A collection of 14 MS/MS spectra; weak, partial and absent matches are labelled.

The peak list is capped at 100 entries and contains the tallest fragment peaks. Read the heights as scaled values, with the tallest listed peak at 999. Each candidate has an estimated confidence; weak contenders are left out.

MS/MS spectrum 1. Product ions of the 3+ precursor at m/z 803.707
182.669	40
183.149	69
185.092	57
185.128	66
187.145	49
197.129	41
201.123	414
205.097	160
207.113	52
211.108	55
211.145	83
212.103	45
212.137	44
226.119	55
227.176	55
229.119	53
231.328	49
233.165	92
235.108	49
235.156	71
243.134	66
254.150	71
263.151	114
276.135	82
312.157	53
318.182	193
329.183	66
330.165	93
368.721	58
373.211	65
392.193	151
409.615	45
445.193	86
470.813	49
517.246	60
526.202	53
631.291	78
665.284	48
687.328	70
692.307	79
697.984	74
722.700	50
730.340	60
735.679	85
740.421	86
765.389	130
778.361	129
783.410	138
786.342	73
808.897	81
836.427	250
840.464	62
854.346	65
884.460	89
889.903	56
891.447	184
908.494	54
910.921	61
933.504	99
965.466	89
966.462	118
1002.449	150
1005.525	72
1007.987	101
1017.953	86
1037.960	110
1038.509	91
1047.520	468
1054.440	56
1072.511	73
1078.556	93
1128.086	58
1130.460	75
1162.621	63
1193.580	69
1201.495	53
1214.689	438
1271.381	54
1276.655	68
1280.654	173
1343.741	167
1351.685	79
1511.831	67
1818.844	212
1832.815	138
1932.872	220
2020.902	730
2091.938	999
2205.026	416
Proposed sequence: GFIASDSDKDIAEFLFNNNNR + a sodium ion in place of a proton (+21.982 Da) (site open) (90%)
Peak identities: 517.246 y4+, 631.291 y5+, 778.361 y6+, 891.447 y7+, 1038.509 y8+, 1351.685 y11+, 808.897 y13++, 1818.844 y15+, 2020.902 y17+, 2091.938 y18+, 697.984 y18+++, 2205.026 y19+, 735.679 y19+++, 205.097 b2+, 318.182 b3+, 1002.449 y17-NH3++, 1037.960 y18-NH3++

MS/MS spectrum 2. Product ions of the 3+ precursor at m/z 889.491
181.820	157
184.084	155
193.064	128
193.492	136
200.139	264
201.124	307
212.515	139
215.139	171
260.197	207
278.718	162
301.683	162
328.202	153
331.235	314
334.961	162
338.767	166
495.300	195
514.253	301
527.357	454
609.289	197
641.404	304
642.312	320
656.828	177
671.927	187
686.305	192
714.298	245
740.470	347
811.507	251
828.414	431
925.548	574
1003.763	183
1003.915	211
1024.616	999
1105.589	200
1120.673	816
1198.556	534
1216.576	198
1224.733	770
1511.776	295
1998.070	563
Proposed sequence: (+27.99)-DKEIQSVASETLISIVNAVNPVAIK (70%)
Peak identities: 260.197 y2+, 331.235 y3+, 527.357 y5+, 641.404 y6+, 740.470 y7+, 811.507 y8+, 925.548 y9+, 1024.616 y10+, 1224.733 y12+, 514.253 b4+, 642.312 b5+, 828.414 b7+, 1216.576 b11+, 1120.673 y11-NH3+, 1198.556 b11-H2O+, 1511.776 b14-H2O+, 201.124 internal-IS, 215.139 internal-TL

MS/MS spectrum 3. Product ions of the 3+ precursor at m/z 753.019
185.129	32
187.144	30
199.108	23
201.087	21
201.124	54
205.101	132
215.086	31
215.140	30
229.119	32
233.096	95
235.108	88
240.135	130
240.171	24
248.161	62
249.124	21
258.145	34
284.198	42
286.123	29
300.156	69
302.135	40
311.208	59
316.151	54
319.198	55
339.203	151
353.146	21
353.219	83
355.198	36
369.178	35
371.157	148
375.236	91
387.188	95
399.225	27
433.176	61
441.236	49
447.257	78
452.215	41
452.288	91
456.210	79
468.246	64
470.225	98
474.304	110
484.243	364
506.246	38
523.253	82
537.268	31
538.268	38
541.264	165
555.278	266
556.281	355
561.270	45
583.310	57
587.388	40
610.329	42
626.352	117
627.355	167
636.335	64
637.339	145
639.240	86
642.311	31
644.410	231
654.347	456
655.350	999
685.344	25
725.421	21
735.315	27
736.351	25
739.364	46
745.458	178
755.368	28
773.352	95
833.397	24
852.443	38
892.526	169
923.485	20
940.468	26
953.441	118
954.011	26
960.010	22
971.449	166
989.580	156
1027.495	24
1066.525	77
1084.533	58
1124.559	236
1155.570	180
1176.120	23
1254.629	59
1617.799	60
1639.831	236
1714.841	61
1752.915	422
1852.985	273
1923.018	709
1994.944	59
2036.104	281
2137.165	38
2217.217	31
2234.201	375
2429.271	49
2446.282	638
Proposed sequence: not identified

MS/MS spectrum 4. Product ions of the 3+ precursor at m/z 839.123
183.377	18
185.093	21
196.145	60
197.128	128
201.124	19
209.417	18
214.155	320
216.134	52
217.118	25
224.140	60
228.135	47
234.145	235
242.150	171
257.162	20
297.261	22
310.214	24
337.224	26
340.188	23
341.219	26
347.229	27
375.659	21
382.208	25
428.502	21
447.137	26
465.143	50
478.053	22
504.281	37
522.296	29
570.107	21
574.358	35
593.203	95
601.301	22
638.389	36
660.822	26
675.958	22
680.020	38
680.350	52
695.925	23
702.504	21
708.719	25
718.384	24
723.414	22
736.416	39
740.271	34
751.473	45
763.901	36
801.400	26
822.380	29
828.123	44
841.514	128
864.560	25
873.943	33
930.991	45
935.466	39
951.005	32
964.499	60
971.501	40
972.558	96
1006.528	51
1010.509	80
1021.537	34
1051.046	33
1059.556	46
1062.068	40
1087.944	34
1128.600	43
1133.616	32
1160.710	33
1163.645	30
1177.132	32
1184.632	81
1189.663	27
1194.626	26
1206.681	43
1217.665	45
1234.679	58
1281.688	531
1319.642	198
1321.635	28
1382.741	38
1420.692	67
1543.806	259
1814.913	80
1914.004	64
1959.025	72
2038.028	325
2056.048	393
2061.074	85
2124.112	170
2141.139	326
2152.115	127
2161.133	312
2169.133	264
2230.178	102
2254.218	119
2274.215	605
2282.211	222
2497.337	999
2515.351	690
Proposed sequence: no confident match

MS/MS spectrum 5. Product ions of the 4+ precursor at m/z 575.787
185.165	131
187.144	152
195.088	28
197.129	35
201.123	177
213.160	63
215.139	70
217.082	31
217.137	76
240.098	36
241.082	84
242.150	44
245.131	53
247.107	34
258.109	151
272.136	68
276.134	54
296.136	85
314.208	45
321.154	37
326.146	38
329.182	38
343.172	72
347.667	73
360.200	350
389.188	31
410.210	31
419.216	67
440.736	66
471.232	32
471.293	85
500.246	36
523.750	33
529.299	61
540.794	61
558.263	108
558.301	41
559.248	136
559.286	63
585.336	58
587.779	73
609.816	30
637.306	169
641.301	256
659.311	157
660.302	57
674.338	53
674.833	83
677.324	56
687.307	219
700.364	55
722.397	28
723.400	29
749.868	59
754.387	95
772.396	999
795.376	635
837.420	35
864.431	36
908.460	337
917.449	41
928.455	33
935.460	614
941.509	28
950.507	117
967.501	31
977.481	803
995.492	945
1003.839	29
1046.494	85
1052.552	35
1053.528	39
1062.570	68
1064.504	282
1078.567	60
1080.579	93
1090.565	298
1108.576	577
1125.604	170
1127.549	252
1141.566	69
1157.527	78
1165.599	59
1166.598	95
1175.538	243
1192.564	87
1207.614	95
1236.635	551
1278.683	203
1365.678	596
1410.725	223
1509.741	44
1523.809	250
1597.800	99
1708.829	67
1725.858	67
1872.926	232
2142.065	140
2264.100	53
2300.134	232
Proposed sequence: TGHIRDDISIQEYLTSE(-18.01)ANR (30%) or TGHIRDDISIQEYLT(-18.01)SEANR (30%) or TGHIRDDISIQEYLTS(-18.01)EANR (30%)
The doubt is over which residue is modified.
Peak identities, assuming the first: 360.200 y3+, 471.232 y4+, 558.263 y5+, 659.311 y6+, 772.396 y7+, 935.460 y8+, 1064.504 y9+, 1192.564 y10+, 2142.065 y18+, 296.136 b3+, 795.376 b7+, 908.460 b8+, 995.492 b9+, 1108.576 b10+, 1236.635 b11+, 1365.678 b12+, 272.136 y2-NH3+, 343.172 y3-NH3+, 641.301 y6-H2O+, 321.154 y6-H2O++, 754.387 y7-H2O+, 917.449 y8-H2O+, 1046.494 y9-H2O+, 523.750 y9-H2O++, 1175.538 y10-NH3+, 587.779 y10-H2O++, 389.188 b7-H2O++, 977.481 b9-H2O+, 1090.565 b10-H2O+, 609.816 b11-H2O++, 674.338 b12-H2O++, 674.833 b12-NH3++, 1725.858 b15-NH3+, 967.501 a9+, 1080.579 a10+, 2300.134 parent+, 187.144 internal-LT-CO, 195.088 internal-GH, 197.129 internal-LT-H2O, 201.123 internal-IS, 215.139 internal-LT, 240.098 internal-QE-H2O, 242.150 internal-IQ, 258.109 internal-QE, 314.208 internal-ISI, 329.182 internal-SIQ, 500.246 internal-IRDD

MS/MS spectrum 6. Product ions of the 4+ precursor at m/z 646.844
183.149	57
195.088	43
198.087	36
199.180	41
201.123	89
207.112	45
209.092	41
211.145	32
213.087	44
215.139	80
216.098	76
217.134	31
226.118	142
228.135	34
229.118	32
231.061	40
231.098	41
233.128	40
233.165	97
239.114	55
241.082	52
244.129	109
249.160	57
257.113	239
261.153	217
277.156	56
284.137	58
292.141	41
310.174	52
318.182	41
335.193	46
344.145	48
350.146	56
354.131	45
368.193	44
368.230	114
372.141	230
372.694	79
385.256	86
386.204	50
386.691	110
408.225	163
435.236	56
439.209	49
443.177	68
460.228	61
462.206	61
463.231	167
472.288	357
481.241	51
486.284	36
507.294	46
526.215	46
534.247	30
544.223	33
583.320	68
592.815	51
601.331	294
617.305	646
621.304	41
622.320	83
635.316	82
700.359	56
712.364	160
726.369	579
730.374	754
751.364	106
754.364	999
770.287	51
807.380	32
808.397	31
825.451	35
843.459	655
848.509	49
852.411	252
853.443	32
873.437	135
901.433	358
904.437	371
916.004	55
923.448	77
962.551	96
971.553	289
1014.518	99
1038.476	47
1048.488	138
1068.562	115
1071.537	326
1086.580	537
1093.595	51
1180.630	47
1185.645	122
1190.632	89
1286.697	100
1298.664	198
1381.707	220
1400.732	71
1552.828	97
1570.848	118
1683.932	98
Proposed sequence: no peptide assigned

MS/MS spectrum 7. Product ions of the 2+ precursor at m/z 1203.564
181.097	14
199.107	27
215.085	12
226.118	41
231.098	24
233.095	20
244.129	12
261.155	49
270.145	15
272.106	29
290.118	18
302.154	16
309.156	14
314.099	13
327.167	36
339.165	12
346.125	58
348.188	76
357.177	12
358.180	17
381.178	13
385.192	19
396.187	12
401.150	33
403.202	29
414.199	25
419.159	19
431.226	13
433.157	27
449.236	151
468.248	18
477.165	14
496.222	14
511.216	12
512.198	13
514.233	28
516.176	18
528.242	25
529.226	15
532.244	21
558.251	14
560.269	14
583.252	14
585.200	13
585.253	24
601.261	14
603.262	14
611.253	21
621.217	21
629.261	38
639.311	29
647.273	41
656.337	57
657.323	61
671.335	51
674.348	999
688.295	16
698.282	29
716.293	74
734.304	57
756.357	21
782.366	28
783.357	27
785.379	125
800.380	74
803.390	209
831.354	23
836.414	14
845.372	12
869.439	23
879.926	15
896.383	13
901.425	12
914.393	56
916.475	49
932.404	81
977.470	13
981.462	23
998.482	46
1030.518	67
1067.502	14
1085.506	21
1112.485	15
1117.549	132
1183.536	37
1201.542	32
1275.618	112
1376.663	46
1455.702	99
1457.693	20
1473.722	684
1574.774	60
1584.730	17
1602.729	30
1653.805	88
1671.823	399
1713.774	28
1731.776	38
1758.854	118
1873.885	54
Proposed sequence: LGMTEDSPTPTASSNIEPQTSNK selected as M+1 (99%)
Peak identities: 261.155 y2+, 348.188 y3+, 449.236 y4+, 674.348 y6+, 803.390 y7+, 916.475 y8+, 1030.518 y9+, 1117.549 y10+, 1275.618 y12+, 1376.663 y13+, 1473.722 y14+, 1574.774 y15+, 1671.823 y16+, 836.414 y16++, 1758.854 y17+, 879.926 y17++, 1873.885 y18+, 302.154 b3+, 403.202 b4+, 532.244 b5+, 647.273 b6+, 734.304 b7+, 831.354 b8+, 932.404 b9+, 1201.542 b12+, 1602.729 b16+, 1731.776 b17+, 244.129 y2-NH3+, 431.226 y4-H2O+, 560.269 y5-NH3+, 656.337 y6-H2O+, 657.323 y6-NH3+, 785.379 y7-H2O+, 1455.702 y14-H2O+, 1653.805 y16-H2O+, 385.192 b4-H2O+, 514.233 b5-H2O+, 629.261 b6-H2O+, 716.293 b7-H2O+, 914.393 b9-H2O+, 1112.485 b11-H2O+, 1183.536 b12-H2O+, 1584.730 b16-H2O+, 1713.774 b17-H2O+, 181.097 internal-PT-H2O, 199.107 internal-PT, 215.085 internal-MT-H2O, 226.118 internal-PQ, 231.098 internal-TE, 233.095 internal-MT, 270.145 internal-PTA, 272.106 internal-GMT-H2O, 290.118 internal-GMT, 309.156 internal-PQT-H2O, 327.167 internal-PQT, 339.165 internal-NIE-H2O, 346.125 internal-TED, 357.177 internal-NIE, 414.199 internal-PQTS, 419.159 internal-GMTE, 433.157 internal-TEDS, 468.248 internal-IEPQ, 477.165 internal-MTED, 528.242 internal-PQTSN, 558.251 internal-PTASSN

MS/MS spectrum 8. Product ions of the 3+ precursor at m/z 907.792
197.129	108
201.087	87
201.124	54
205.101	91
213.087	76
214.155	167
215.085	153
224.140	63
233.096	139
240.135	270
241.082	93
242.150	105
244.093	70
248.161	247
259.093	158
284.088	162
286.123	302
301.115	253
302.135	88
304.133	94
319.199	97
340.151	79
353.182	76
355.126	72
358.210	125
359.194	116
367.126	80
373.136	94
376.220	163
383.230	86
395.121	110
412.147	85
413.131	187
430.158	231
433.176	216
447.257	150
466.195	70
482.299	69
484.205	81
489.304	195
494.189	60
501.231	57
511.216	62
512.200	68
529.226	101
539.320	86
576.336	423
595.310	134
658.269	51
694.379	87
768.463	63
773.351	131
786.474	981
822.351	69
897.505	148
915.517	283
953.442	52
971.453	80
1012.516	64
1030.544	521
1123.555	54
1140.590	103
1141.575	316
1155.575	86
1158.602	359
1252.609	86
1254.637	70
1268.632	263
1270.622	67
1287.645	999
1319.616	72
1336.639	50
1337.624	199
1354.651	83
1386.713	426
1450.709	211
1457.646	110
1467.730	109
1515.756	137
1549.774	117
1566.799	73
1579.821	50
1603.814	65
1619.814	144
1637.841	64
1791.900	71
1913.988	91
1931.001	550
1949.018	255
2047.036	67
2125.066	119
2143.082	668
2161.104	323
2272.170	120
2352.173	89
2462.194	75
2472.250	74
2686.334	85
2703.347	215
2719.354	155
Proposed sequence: MTAEKPDPTLAVIC(+57.02)GAATKAFLASEE (90%)
Peak identities: 1354.651 y13+, 1467.730 y14+, 1566.799 y15+, 1637.841 y16+, 1949.018 y19+, 2161.104 y21+, 233.096 b2+, 304.133 b3+, 433.176 b4+, 773.351 b7+, 971.453 b9+, 1155.575 b11+, 1254.637 b12+, 1287.645 b25++, 259.093 y2-H2O+, 1336.639 y13-H2O+, 1337.624 y13-NH3+, 1450.709 y14-NH3+, 1549.774 y15-NH3+, 1619.814 y16-H2O+, 1931.001 y19-H2O+, 2047.036 y20-NH3+, 2143.082 y21-H2O+, 2272.170 y22-NH3+, 2472.250 y24-NH3+, 215.085 b2-H2O+, 286.123 b3-H2O+, 953.442 b9-H2O+, 205.101 a2+, 302.135 internal-TAE, 383.230 internal-PTLA, 482.299 internal-PTLAV, 595.310 internal-PDPTLA

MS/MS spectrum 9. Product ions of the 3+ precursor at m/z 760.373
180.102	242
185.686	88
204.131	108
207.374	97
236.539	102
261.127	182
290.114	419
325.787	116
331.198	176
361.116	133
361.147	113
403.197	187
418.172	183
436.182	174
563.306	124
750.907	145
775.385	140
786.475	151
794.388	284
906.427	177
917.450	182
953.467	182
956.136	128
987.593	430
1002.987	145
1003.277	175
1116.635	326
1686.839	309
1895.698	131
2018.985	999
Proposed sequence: LM(+15.99)NAFVTIQNDVNAFIDSTK and a sodium ion in place of a proton (+21.982 Da), position not fixed by the fragments (40%)
Peak identities: 794.388 y14++, 1686.839 y15+, 2018.985 y18+, 261.127 b2+, 775.385 b7-H2O+

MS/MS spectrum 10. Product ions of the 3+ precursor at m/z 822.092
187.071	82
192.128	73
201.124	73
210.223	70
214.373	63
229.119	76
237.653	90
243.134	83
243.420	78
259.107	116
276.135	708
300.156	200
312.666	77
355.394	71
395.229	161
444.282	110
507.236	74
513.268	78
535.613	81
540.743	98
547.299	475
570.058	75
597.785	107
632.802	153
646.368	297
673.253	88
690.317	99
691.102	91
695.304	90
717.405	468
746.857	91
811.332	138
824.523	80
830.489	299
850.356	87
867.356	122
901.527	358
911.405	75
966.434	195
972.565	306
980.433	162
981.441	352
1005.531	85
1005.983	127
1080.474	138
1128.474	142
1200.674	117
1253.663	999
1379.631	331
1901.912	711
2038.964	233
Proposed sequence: QGTW(+31.99)TNFVNLADLAALAVPAGFR (80%)
Peak identities: 547.299 y5+, 646.368 y6+, 717.405 y7+, 830.489 y8+, 901.527 y9+, 972.565 y10+, 1200.674 y12+, 867.356 b7+, 966.434 b8+, 1080.474 b9+, 1379.631 b12+, 276.135 internal-AGF, 300.156 internal-LAD

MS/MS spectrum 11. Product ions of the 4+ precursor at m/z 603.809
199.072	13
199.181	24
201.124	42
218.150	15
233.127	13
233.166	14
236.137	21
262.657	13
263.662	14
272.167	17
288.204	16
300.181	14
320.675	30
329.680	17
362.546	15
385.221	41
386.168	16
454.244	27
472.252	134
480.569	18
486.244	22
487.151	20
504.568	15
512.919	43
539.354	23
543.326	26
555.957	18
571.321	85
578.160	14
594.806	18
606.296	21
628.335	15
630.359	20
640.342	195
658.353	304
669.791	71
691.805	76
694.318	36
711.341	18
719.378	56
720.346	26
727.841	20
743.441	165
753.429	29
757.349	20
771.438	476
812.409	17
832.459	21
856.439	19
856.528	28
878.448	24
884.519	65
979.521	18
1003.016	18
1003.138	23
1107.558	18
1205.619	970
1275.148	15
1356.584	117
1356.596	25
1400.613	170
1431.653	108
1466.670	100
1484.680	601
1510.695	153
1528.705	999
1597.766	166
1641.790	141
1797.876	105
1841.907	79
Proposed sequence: RLDSVSILPSFETPILAQMEK and a calcium ion in place of two protons (+37.947 Da), position not fixed by the fragments (90%)
Peak identities: 606.296 y5+, 719.378 y6+, 832.459 y7+, 1431.653 y12+, 1528.705 y13+, 1641.790 y14+, 1841.907 y16+, 385.221 b3+, 472.252 b4+, 571.321 b5+, 658.353 b6+, 329.680 b6++, 771.438 b7+, 884.519 b8+, 1510.695 y13-H2O+, 454.244 b4-H2O+, 640.342 b6-H2O+, 320.675 b6-H2O++, 753.429 b7-H2O+, 543.326 a5+, 630.359 a6+, 743.441 a7+, 856.528 a8+, 201.124 internal-SI

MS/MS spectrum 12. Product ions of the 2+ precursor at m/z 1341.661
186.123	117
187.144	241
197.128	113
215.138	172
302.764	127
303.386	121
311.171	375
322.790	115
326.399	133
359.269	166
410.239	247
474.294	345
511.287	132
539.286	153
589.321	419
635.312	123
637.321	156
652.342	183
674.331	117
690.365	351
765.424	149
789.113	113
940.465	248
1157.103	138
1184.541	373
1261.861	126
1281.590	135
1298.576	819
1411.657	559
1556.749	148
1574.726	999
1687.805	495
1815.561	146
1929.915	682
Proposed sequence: TIEPVNVNQIYINDESYTN(+0.98)DVLK (99%)
Peak identities: 359.269 y3+, 474.294 y4+, 589.321 y5+, 690.365 y6+, 940.465 y8+, 1184.541 y10+, 1298.576 y11+, 1411.657 y12+, 1574.726 y13+, 1687.805 y14+, 1929.915 y16+, 215.138 b2+, 197.128 b2-H2O+, 637.321 b6-NH3+, 187.144 a2+, 311.171 internal-PVN, 410.239 internal-PVNV, 652.342 internal-PVNVNQ

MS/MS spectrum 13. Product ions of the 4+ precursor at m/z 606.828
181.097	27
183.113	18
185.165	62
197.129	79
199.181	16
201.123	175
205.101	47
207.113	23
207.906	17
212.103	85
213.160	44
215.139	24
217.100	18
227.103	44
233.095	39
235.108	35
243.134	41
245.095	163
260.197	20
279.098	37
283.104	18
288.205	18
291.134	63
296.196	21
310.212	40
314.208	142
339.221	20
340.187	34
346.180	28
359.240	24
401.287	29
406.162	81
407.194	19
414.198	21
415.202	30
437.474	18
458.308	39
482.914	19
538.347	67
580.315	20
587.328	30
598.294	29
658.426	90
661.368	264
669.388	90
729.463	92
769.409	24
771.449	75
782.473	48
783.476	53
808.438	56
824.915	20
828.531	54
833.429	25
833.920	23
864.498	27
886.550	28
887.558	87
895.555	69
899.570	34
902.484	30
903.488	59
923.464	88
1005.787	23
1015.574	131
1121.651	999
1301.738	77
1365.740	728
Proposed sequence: SILVTM(+15.99)LEGNPMPELLMHIIR selected as M+1 (65%) or SILVTMLEGNPM(+15.99)PELLMHIIR selected as M+1 (30%)
The doubt is over which residue is modified.
Peak identities, assuming the first: 288.205 y2+, 401.287 y3+, 538.347 y4+, 669.388 y5+, 782.473 y6+, 895.555 y7+, 1121.651 y9+, 201.123 b2+, 314.208 b3+, 661.368 b6+, 903.488 b8+, 183.113 b2-H2O+, 296.196 b3-H2O+, 808.438 parent+++, 340.187 internal-PEL, 414.198 internal-LEGN, 783.476 y6+ 13C

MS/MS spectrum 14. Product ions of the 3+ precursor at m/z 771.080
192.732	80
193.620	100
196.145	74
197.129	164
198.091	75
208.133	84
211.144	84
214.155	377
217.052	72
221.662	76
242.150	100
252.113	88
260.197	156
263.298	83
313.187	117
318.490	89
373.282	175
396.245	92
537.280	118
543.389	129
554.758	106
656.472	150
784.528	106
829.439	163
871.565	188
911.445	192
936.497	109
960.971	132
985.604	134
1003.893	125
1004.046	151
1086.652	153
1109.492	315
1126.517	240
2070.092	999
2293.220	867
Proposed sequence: QLAQNVTSFDVTNSQLAVLLK + a sodium ion in place of a proton (+21.982 Da) (site open) (90%)
Peak identities: 260.197 y2+, 373.282 y3+, 543.389 y5+, 656.472 y6+, 784.528 y7+, 871.565 y8+, 985.604 y9+, 1086.652 y10+, 829.439 y15++, 2070.092 y19+, 242.150 b2+, 313.187 b3+, 1126.517 b10+, 537.280 b5-H2O+, 1109.492 b10-NH3+, 214.155 a2+

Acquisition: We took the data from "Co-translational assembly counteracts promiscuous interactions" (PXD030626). The biological source of the sample is Saccharomyces cerevisiae. Strep-Tactin affinity pull-down eluates reduced (TCEP), alkylated (IAA), S-trap tryptic digestion, OASIS desalting; nano-LC C18 (50 cm) 90 min gradient, data-dependent HCD on Orbitrap Fusion Lumos. Cleavage enzyme: trypsin. Mass spectrometer: Orbitrap Fusion Lumos. Fragments with a clear isotope pattern were recalculated as singly charged ions.